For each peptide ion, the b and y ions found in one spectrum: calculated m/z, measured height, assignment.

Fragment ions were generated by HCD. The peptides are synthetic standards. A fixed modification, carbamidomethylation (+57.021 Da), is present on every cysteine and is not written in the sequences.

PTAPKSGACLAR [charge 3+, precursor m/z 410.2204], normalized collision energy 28
175.119;0.13 <y1>
199.108;0.13 <b2>
246.156;0.07 <y2>
248.150;0.01 <b5 2+>
260.139;0.03 <y4 2+>
270.145;0.05 <b3>
291.666;0.02 <b6 2+>
359.240;0.08 <y3>
367.198;0.03 <b4>
367.684;0.02 <y7 2+>
431.732;0.18 <y8 2+>
435.711;0.02 <b9 2+>
480.258;1.00 <y9 2+>
515.777;0.44 <y10 2+>
519.271;0.19 <y4>
566.301;0.58 <y11 2+>
590.308;0.07 <y5>
647.329;0.20 <y6>
734.361;0.51 <y7>
862.456;0.09 <y8>
959.509;0.10 <y9>

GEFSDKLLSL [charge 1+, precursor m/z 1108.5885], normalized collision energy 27
334.140;0.05 <b3>
421.172;0.04 <b4>
536.199;0.13 <b5>
573.397;0.10 <y5>
664.294;0.18 <b6>
688.424;0.05 <y6>
775.456;0.04 <y7>
777.378;0.87 <b7>
890.462;1.00 <b8>
922.524;0.07 <y8>
977.494;0.38 <b9>

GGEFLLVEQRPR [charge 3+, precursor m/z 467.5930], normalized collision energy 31
115.050;0.15 <b2>
175.119;0.06 <y1>
244.093;0.16 <b3>
272.172;0.04 <y2>
278.669;0.12 <y4 2+>
343.191;0.08 <y5 2+>
391.161;0.02 <b4>
392.725;0.29 <y6 2+>
449.267;0.73 <y7 2+>
504.245;0.02 <b5>
505.809;0.83 <y8 2+>
556.331;0.04 <y4>
579.343;1.00 <y9 2+>
643.864;0.14 <y10 2+>
685.374;0.03 <y5>
784.442;0.02 <y6>
897.526;0.02 <y7>

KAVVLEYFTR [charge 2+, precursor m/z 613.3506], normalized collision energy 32
175.119;0.15 <y1>
200.139;0.24 <b2>
276.167;0.04 <y2>
299.208;0.36 <b3>
398.276;0.26 <b4>
423.235;0.09 <y3>
511.360;0.10 <b5>
586.298;0.38 <y4>
640.403;0.03 <b6>
715.341;0.49 <y5>
803.466;0.02 <b7>
828.425;1.00 <y6>
927.493;0.92 <y7>
1026.562;0.81 <y8>
1097.599;0.72 <y9>